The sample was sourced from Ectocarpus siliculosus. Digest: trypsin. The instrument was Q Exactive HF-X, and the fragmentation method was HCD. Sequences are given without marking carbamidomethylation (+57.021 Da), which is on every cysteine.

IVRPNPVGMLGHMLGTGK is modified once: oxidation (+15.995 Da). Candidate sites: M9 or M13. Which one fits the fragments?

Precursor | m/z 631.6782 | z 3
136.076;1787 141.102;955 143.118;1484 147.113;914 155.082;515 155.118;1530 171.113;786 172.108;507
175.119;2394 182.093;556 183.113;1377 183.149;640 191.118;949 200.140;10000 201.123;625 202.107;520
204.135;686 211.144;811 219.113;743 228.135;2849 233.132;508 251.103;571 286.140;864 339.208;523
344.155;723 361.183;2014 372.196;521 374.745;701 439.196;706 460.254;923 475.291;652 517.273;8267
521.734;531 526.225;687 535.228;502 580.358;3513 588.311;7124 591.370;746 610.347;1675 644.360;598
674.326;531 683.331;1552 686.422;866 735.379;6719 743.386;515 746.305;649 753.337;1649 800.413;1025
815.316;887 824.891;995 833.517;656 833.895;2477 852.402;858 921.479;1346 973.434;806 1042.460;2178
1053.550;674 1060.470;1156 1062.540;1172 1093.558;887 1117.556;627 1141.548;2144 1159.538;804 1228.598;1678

The answer is M9, corresponding to IVRPNPVGM(ox)LGHMLGTGK. M9, not M13, is consistent with y7^2 at 372.196, b12^2 at 644.360 and y8 at 800.413.

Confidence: 99%
Matched peaks:
147.113	y1
204.135	y2
339.208	b6^2
372.196	y7^2
475.291	y5
580.358	b5
588.311	y6-H2O
610.347	parent-CH4SO^3
644.360	b12^2
743.386	y7
800.413	y8
1053.550	y11-CH4SO
1117.556	y11